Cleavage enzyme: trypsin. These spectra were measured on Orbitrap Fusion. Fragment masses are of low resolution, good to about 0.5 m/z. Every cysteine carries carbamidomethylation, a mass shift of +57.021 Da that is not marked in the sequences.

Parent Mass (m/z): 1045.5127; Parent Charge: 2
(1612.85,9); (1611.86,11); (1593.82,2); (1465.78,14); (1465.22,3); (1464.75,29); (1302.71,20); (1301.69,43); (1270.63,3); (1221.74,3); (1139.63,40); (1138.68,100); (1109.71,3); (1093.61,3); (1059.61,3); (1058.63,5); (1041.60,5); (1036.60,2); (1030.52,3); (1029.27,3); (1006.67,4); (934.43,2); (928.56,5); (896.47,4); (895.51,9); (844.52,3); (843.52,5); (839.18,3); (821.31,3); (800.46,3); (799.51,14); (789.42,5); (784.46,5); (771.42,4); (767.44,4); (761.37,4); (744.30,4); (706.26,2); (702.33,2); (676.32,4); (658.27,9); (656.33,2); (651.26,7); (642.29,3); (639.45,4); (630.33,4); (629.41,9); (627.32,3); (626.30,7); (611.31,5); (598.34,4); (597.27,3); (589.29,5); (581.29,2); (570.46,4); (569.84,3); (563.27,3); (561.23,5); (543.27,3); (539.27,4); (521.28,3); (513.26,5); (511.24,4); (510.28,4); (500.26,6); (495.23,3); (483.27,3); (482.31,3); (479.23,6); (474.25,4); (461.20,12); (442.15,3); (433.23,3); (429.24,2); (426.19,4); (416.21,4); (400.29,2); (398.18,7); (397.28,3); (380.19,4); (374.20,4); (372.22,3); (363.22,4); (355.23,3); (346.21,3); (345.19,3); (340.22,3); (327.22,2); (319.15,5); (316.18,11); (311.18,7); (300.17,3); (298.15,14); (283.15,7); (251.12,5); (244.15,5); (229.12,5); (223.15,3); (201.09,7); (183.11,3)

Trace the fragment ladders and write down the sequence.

The precursor appears at m/z 1045.5127 with charge 2+; its neutral mass is 2089.011 Da.

y series | from C-terminus | start H2O + H+ (19.018):
y2 244.15: +225.13 = a gap (could be K/Q + P, in either order)
y3 372.22: +128.07 = K/Q
y4 500.26: +128.04 = K/Q
y5 629.41: +129.15 = E
y7 799.51: +170.10 = a gap (could be A + V, or G + L/I, in either order)
y8 928.56: +129.05 = E
y9 1041.60: +113.04 = L/I
y10 1138.68: +97.08 = P
y11 1301.69: +163.01 = Y
y12 1464.75: +163.06 = Y
y13 1611.86: +147.11 = F
Intact peptide (MH+) less the final y ion: 478.16 = a gap, left open

b ions, from the N-terminus, starting at a proton (1.007):
b2 229.12: +228.11 = a gap (could be D + L/I, or E + V, or M + P, or N + N, in either order)
b3 316.18: +87.06 = S
b4 479.23: +163.05 = Y
b5 626.30: +147.07 = F
b6 789.42: +163.12 = Y

The steps fix [228.11]SYFYYPLE[170.10]E(K/Q)(K/Q)[225.13], where a mass stands for residues that they leave open. Any L could be I.

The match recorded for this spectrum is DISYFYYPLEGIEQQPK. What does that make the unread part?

The gap of 228.11 is DI, calculated 228.111.
The gap of 170.10 is GI, calculated 170.106.
The gap of 225.13 is PK, calculated 225.148.
Total: 2089.004 Da calculated, 2089.011 Da from the precursor.

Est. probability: 0.99
Annotation: y10 (1138.68) | y11 (1301.69) | y10 isotope (1139.63) | y12 (1464.75) | y11 isotope (1302.71) | y7 (799.51) | b3-H2O (298.15) | b4-H2O (461.20) | b3 (316.18) | y13 (1611.86) | y13 isotope (1612.85) | y5 (629.41) | b5 (626.30) | a2 (201.09) | y4 (500.26) | b4 (479.23) | b6 (789.42) | y5-H2O (611.31) | b2 (229.12) | y8 (928.56) | y9 (1041.60) | y2 (244.15) | b6-H2O (771.42) | a5 (598.34) | a6 (761.37) | y5 isotope (630.33) | y3 (372.22) | y7 isotope (800.46) | y4-H2O (482.31) | y10^2 (569.84) | y3-NH3 (355.23) | y9^2 (521.28) | b5 isotope (627.32) | y13-H2O (1593.82) | b7-H2O (934.43)